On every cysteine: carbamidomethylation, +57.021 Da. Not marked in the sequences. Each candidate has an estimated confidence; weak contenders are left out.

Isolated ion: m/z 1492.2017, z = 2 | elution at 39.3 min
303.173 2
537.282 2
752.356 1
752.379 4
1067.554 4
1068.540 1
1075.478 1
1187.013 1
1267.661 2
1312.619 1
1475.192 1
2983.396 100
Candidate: TEQEATGNYSTGFTTQTVTTLGGTFSQR [uncertain]
Observed mass: 2982.389 Da
Fragment ions: 303.173: y(2) | 537.282: y(4) | 752.379: y(7) | 1067.554: y(10) | 1068.540: y(20)-NH3²⁺ | 1267.661: y(12) | 2983.396: precursor

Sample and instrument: The sample was sourced from Caulobacter vibrioides NA1000. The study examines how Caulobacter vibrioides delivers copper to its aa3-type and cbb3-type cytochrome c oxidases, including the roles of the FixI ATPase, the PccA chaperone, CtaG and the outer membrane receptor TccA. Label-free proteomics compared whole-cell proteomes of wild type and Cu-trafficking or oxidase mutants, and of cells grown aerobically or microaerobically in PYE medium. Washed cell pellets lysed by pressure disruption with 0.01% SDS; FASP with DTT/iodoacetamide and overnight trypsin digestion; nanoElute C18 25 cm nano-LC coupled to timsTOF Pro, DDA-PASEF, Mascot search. The digest was prepared with trypsin. Mass spectrometer: timsTOF Pro.